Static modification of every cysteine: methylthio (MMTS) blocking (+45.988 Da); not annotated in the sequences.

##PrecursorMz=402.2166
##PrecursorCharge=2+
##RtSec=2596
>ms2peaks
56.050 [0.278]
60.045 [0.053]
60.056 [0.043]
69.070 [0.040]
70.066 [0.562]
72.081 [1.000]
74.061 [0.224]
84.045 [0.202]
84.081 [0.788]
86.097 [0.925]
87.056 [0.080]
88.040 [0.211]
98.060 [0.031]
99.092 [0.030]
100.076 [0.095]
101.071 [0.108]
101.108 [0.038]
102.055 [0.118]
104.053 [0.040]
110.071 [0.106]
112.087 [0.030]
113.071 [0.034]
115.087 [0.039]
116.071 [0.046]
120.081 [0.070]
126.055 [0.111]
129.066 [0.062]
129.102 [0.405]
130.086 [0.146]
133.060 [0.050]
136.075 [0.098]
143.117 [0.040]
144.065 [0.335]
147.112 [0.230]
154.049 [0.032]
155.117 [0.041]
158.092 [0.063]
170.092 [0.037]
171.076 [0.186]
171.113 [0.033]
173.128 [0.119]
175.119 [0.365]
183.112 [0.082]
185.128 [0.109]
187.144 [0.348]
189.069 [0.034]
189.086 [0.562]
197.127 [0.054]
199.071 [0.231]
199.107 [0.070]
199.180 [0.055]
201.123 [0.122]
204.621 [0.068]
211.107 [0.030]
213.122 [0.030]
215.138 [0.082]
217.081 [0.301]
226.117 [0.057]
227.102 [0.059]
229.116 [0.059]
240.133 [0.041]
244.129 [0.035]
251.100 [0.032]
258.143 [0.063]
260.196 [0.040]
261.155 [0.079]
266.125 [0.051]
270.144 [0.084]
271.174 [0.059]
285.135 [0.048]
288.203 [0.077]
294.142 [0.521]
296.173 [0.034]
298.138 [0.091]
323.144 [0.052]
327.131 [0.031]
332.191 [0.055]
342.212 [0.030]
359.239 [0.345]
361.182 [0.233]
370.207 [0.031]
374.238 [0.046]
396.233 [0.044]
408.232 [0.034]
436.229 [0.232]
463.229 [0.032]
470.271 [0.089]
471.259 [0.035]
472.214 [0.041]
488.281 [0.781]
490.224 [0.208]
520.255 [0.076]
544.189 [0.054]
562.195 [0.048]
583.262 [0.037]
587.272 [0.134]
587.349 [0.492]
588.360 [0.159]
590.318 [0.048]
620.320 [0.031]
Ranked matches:
1. DTVEALR (firm)
Modified residues: none; Molecular formula: C33H58N10O13; Precursor error: +0.2 ppm; Bonds covered: 5 of 6; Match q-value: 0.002; Protein match: Uncharacterized protein YMR160W (YMR160W, Q03823); Species: Saccharomyces cerevisiae
Peak assignments: imm V 72.081, imm T 74.061, imm E-H2O 84.045, imm L/I 86.097, a1 88.040, imm E 102.055, imm R-NH3 112.087, y1-NH3 158.092, y1 175.119, a2 189.086, b2-H2O 199.071, b2 217.081, y2-NH3 271.174, y2 288.203, b3-H2O 298.138, y3-NH3 342.212, y3 359.239, y4-H2O 470.271, y4-NH3 471.259, y4 488.281, y5 587.349

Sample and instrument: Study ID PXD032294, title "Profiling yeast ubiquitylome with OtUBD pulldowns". Source species: Saccharomyces cerevisiae. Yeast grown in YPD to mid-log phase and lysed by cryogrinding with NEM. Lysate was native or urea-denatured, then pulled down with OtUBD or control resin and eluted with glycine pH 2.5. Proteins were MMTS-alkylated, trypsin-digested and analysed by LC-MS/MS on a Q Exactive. The sample: material: whole cell lysate, affinity pulldown eluate; medium: YPD; time: mid-exponential phase. Peptides were produced with trypsin as the protease. Instrument = Q Exactive.